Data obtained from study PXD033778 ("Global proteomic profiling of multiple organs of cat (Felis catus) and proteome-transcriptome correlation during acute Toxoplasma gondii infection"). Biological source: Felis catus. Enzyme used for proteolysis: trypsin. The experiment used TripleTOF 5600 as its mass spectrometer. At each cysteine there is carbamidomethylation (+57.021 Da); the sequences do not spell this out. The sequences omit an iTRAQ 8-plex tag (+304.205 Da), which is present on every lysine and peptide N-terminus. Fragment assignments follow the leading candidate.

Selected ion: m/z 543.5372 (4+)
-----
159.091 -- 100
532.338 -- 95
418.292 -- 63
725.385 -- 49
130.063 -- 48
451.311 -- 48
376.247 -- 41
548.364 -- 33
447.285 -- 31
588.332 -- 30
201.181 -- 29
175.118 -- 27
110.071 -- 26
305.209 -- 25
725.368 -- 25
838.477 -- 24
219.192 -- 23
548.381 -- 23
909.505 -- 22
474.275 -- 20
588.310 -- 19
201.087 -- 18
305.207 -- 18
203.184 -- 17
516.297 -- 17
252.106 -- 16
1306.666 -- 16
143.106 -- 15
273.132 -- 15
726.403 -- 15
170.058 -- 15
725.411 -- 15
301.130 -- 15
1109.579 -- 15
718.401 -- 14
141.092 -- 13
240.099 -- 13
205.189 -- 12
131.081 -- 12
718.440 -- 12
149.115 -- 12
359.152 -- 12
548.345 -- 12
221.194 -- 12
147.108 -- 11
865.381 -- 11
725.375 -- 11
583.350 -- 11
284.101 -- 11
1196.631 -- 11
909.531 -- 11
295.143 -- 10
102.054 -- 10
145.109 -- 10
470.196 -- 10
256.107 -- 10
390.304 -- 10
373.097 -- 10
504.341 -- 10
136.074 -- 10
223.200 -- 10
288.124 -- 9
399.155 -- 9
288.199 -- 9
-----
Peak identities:
  175.118 y(1)
  288.199 y(2)
  474.275 y(3)
  588.332 y(4)
  725.385 y(5)
  838.477 y(6)
  909.505 y(7)
  1109.579 y(9)
  1196.631 y(10)
  418.292 b(1)
  532.338 b(2)
  1306.666 y(11)-H2O
  390.304 a(1)
  504.341 a(2)
  359.152 int(SAEA)
  102.054 imm. E
  110.071 imm. H
  159.091 imm. W
  305.209 whole tag
Best match: INWEQSAEAIHNWIR
Match probability: 99%
Other possibilities: none in contention
Mods: only the fixed ones; Precursor mass error: -1.4 ppm; Matched intensity: 43%; Cleavages seen: 11 of 14; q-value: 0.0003; Neutral mass: 2170.120 Da; Order not shown by the fragments: W3-Q5, A7-E8